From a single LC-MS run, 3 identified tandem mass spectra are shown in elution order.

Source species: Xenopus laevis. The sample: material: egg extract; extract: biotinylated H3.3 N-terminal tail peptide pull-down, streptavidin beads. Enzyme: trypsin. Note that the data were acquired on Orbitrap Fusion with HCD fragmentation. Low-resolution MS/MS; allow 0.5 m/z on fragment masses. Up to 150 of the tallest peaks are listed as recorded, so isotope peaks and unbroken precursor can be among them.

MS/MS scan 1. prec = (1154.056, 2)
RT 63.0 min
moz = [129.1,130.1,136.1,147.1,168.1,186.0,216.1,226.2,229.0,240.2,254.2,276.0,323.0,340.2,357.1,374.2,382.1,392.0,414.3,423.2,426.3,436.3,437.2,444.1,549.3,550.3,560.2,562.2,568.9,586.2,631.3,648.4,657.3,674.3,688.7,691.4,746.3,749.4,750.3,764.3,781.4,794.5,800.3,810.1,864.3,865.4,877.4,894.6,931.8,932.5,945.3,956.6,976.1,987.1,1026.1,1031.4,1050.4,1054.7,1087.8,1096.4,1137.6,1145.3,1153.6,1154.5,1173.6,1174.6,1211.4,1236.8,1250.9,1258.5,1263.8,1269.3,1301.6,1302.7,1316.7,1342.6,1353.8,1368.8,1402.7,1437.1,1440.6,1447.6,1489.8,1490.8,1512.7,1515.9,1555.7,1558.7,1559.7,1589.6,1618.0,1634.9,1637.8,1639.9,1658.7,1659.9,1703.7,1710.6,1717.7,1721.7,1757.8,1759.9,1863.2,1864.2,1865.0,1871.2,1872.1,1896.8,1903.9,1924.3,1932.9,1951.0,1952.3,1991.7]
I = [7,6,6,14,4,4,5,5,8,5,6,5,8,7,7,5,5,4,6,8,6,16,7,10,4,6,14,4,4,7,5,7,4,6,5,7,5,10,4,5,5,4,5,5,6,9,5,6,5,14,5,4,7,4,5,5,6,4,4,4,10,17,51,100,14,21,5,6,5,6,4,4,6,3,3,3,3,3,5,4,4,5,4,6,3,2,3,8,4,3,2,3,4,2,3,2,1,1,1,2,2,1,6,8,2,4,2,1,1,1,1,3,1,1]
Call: NNQSPEFSTKPIVDYYFEK via the M+1 peak (secure)
Chemical formula: C106H152N24O34; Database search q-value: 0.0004; Taxon: Xenopus laevis
Marked peaks:
129.1	y1-H2O
136.1	imm. Y
147.1	y1
229.0	b2
276.0	y2
357.1	b3
423.2	y3
444.1	b4
586.2	y4
749.4	y5
750.3	y5 M+1
800.3	b7-NH3
864.3	y6
945.3	y7-H2O
1096.4	y18^2
1173.6	y9
1301.6	y10
1302.7	y10 M+1
1402.7	y11
1489.8	y12
1703.7	b15-NH3
1932.9	y16-NH3

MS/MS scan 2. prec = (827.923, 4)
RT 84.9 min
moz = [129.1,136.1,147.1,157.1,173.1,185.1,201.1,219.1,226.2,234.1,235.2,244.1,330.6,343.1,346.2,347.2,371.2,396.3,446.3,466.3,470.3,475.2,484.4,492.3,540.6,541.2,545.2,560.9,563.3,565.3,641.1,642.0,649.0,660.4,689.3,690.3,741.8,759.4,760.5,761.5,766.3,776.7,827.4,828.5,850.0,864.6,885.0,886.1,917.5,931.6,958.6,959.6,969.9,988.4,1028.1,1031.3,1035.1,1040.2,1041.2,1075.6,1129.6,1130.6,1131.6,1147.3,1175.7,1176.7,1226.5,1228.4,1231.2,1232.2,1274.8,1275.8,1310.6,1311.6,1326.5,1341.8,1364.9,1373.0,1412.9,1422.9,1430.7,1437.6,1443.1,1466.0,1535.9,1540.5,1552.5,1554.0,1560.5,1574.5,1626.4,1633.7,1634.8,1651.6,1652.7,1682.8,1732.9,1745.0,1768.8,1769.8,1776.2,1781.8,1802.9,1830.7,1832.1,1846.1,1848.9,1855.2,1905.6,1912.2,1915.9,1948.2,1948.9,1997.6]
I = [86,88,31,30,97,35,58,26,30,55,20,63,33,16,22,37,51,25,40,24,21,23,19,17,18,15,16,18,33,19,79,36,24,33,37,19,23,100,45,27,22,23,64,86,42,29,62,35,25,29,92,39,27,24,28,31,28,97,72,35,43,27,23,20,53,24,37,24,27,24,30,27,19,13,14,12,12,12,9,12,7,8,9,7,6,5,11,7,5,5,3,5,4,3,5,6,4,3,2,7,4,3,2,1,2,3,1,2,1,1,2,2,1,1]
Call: VTYKAPVPTGDVYFSESFDKGTLDGWVLSK via the M+2 peak (secure)
Chemical formula: C154H228N34O47; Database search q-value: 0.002; Taxon: Xenopus laevis
Marked peaks:
129.1	y1-H2O
136.1	imm. Y
147.1	y1
173.1	a2
201.1	b2
234.1	y2
330.6	b6^2
346.2	b3-H2O
347.2	y3
446.3	y4
475.2	b4-NH3
492.3	b4
545.2	b5-H2O
563.3	b5
565.3	b11^2
660.4	b6
689.3	y6
690.3	y6 M+1
759.4	b7
760.5	b7 M+1
850.0	y23^3
885.0	y16^2
917.5	y8
958.6	y17^2
1040.2	y18^2
1075.6	y10
1129.6	b11
1130.6	b11 M+1
1147.3	y20^2
1175.7	y21^2
1226.5	y22^2
1274.8	y23^2
1373.0	y25^2
1535.9	y14-NH3
1554.0	y28^2
1768.8	y16
1915.9	y17

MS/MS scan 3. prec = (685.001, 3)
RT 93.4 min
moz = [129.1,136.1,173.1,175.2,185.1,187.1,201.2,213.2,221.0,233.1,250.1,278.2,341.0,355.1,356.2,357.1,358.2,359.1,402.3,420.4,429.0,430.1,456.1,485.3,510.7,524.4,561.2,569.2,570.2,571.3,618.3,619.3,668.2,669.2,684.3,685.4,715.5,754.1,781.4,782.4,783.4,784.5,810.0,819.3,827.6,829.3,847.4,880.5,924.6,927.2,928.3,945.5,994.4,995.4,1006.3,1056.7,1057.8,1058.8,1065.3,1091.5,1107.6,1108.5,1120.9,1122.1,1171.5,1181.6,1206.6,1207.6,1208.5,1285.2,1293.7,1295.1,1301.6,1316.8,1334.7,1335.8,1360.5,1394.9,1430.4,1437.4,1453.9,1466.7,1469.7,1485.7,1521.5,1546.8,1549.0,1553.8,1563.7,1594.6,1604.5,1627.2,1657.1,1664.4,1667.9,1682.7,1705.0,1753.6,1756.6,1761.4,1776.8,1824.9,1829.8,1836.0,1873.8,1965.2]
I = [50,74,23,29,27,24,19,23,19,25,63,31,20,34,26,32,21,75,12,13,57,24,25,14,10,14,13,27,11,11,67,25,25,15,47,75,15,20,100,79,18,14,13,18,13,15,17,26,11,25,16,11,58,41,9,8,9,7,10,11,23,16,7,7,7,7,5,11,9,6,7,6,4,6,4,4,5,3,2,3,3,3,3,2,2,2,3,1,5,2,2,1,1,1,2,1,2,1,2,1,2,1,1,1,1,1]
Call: NYPDPMQVINVYGSDALR via the M+1 peak (probable)
Chemical formula: C90H138N24O29S; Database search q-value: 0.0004
Marked peaks:
136.1	imm. Y
175.2	y1
250.1	a2
278.2	b2
357.1	b3-H2O
359.1	y3
456.1	y4-H2O
561.2	y5
569.2	b5-H2O
618.3	y6
619.3	y6 M+1
668.2	y12^2
781.4	y7
829.3	b7-NH3
847.4	b15^2
880.5	y8
945.5	b8
994.4	y9
995.4	y9 M+1
1107.6	y10
1108.5	y10 M+1
1206.6	y11
1316.8	y12-H2O
1334.7	y12